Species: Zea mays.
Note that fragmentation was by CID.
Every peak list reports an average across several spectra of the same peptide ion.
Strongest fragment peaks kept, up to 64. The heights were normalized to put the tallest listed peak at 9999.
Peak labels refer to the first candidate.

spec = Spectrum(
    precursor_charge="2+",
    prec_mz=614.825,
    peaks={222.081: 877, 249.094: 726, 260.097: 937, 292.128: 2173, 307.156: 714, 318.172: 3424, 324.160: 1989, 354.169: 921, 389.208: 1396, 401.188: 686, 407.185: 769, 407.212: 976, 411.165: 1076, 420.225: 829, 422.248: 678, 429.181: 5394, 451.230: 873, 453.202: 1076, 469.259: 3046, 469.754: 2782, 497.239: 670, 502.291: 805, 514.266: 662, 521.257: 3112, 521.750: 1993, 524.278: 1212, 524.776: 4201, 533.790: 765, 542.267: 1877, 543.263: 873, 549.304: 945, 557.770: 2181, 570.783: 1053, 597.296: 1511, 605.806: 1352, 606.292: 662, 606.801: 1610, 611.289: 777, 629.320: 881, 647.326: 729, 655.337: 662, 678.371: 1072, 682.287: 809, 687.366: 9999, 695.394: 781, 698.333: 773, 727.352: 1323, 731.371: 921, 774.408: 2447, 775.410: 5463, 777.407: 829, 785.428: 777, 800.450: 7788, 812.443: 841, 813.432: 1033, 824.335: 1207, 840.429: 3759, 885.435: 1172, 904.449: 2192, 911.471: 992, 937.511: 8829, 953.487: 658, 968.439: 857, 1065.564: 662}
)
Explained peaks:
- y3, 318.172
- y4, 389.208
- y5, 502.291
- y7, 687.366
- y8, 800.450
- y9, 937.511
- y9++, 469.259
- y10, 1065.564
- b2, 292.128
- b3, 429.181
- b4, 542.267
- b5++, 307.156
- b6, 727.352
- b7, 840.429
- b8, 911.471
- y10-NH3++, 524.776
- b3-H2O, 411.165
- a3, 401.188
- a4, 514.266
- a7, 812.443
- parent-H2O++, 605.806
- parent-NH3++, 606.292
- y9++ M+1, 469.754
- b4 M+1, 543.263
Rank 1: YQHIANLAGNK (confidence 99%)
Calculated monoisotopic mass: 1227.6360 Da
Bonds covered: 8 of 10
Order not shown by the fragments: G9-K11